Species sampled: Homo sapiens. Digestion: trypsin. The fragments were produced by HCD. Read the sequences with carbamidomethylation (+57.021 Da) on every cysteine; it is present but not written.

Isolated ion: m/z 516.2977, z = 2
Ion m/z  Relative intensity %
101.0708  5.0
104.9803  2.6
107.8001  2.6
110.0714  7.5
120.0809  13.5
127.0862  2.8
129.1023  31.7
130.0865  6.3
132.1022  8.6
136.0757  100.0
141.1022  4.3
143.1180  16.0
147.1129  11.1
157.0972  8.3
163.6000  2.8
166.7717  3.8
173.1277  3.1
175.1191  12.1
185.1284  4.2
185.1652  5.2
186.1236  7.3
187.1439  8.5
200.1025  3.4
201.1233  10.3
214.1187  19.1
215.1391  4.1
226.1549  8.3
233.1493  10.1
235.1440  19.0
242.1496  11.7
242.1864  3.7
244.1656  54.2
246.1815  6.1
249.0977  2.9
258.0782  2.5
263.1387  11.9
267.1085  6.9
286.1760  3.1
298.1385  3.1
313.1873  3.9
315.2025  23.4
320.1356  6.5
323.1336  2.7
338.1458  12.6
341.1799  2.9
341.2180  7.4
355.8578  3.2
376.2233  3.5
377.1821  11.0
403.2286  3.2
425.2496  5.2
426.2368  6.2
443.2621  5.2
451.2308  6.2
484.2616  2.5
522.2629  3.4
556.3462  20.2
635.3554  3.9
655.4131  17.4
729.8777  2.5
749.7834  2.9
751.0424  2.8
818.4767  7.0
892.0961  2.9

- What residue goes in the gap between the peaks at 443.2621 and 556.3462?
  The match is leucine or isoleucine (L/I): gap 113.0841, residue mass 113.0841.

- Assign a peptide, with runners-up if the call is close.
  [Carbamyl]-GIYVIQAPK
Certainty: 99%
Could also be: none in contention

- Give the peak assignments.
  101.0708 = imm. Q, 129.1023 = y1-H2O, 130.0865 = y1-NH3, 136.0757 = imm. Y, 147.1129 = y1, 186.1236 = a2, 200.1025 = int QA, 214.1187 = b2, 226.1549 = y2-H2O, 235.1440 = int YV-CO, 242.1496 = int IQ, 244.1656 = y2, 263.1387 = int YV, 313.1873 = int IQA, 315.2025 = y3, 341.2180 = int VIQ, 376.2233 = int IYV, 377.1821 = b3, 425.2496 = y4-H2O, 426.2368 = y4-NH3, 443.2621 = y4, 556.3462 = y5, 655.4131 = y6, 818.4767 = y7

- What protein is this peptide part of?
  E3 ubiquitin-protein ligase RNF213 (RNF213, Q63HN8), residues 1544 to 1552.

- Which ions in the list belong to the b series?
  b2 and b3.

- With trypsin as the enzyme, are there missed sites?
  It has none.